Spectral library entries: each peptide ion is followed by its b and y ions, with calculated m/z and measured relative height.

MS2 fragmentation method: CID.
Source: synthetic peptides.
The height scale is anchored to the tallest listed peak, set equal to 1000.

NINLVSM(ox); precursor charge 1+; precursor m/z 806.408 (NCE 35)
228.1343|20 [b2];
253.0853|40 [y2];
342.1772|130 [b3];
352.1537|40 [y3];
455.2613|450 [b4];
465.2378|50 [y4];
554.3297|1000 [b5];
579.2807|150 [y5];
641.3617|290 [b6];
692.3647|20 [y6]

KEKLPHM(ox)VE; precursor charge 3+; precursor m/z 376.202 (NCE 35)
129.5760|80 [b2(2+)];
148.0604|400 [y1];
247.1288|60 [y2];
367.2214|120 [b6(2+)];
394.1642|60 [y3];
440.7391|140 [b7(2+)];
490.2733|1000 [b8(2+)];
499.3239|240 [b4];
628.2759|20 [y5]

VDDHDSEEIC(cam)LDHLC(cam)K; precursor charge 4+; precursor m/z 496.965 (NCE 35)
215.1026|20 [b2];
279.1469|20 [y4(2+)];
291.6114|20 [b5(2+)];
307.1435|10 [y2];
315.8142|10 [y7(3+)];
336.6603|20 [y5(2+)];
353.5089|20 [y8(3+)];
393.2024|30 [y6(2+)];
399.6487|30 [b7(2+)];
420.2275|10 [y3];
464.1700|60 [b8(2+)];
468.5480|20 [y11(3+)];
473.2177|190 [y7(2+)];
520.7120|20 [b9(2+)];
529.7597|190 [y8(2+)];
552.5766|40 [y13(3+)];
582.2155|10 [b5];
590.9189|300 [y14(3+)];
594.2810|120 [y9(2+)];
629.2612|1000 [y15(3+)];
658.8023|50 [y10(2+)];
669.2474|10 [b6];
672.3134|10 [y5];
702.3183|40 [y11(2+)];
759.8318|30 [y12(2+)];
783.3123|30 [b13(2+)];
785.3975|10 [y6];
798.2900|20 [b7];
828.3613|30 [y13(2+)];
927.3326|30 [b8]